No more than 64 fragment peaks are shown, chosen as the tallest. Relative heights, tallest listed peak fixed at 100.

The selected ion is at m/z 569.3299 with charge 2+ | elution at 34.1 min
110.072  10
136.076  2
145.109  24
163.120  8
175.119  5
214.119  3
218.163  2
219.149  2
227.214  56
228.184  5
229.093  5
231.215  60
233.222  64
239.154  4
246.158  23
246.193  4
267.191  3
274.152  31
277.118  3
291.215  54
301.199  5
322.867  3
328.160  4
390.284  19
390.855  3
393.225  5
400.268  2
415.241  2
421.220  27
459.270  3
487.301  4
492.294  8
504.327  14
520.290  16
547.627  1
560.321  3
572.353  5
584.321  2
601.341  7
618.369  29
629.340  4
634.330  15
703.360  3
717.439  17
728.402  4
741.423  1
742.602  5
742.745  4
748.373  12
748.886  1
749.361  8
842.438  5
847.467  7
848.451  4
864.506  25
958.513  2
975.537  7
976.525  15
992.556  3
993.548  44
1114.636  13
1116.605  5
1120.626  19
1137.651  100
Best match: [iTRAQ4plex]-EFVNNVK[iTRAQ4plex] [99%]
Modifications: an iTRAQ 4-plex tag on the N-terminus and an iTRAQ 4-plex tag on K7
Formula: C46[13C]6H84N12[15N]2O14
Monoisotopic mass: 1136.6433 Da
Precursor mass error: +1.7 ppm
Explained intensity: 51%
Cleavages seen: 6 of 6
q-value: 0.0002
Observed mass: 1136.645 Da
Order not shown by the fragments: none
What each peak is:
110.072  10 unknown
136.076  2 unknown
145.109  24 tag ion
163.120  8 unknown
175.119  5 unknown
214.119  3 unknown
218.163  2 unknown
219.149  2 unknown
227.214  56 unknown
228.184  5 unknown
229.093  5 unknown
231.215  60 unknown
233.222  64 unknown
239.154  4 unknown
246.158  23 a1
246.193  4 unknown
267.191  3 unknown
274.152  31 b1
277.118  3 unknown
291.215  54 y1
301.199  5 unknown
322.867  3 unknown
328.160  4 int. VNN
390.284  19 y2
390.855  3 unknown
393.225  5 a2
400.268  2 unknown
415.241  2 unknown
421.220  27 b2
459.270  3 unknown
487.301  4 y3-NH3
492.294  8 a3
504.327  14 y3
520.290  16 b3
547.627  1 unknown
560.321  3 prec-H2O++
572.353  5 unknown
584.321  2 unknown
601.341  7 y4-NH3
618.369  29 y4
629.340  4 unknown
634.330  15 b4
703.360  3 unknown
717.439  17 y5
728.402  4 unknown
741.423  1 unknown
742.602  5 unknown
742.745  4 unknown
748.373  12 b5
748.886  1 unknown
749.361  8 unknown
842.438  5 unknown
847.467  7 unknown
848.451  4 unknown
864.506  25 y6
958.513  2 unknown
975.537  7 unknown
976.525  15 unknown
992.556  3 unknown
993.548  44 unknown
1114.636  13 unknown
1116.605  5 unknown
1120.626  19 unknown
1137.651  100 prec

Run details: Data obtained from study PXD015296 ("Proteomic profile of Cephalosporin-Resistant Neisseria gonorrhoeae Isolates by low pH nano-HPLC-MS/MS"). organism=Neisseria gonorrhoeae. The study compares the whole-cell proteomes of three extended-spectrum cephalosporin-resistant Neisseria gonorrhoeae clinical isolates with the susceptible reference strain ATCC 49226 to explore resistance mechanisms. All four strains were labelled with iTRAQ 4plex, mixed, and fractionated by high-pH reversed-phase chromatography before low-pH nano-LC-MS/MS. Sample conditions: material: cells; medium: GC agar; time: 20 h growth; extract: whole-cell lysate, tryptic peptides; itraq channels: reference strain ATCC 49226 (114) and three cephalosporin-resistant clinical isolates (115, 116, 117). The proteins underwent trypsin digestion. MS instrument: Q Exactive.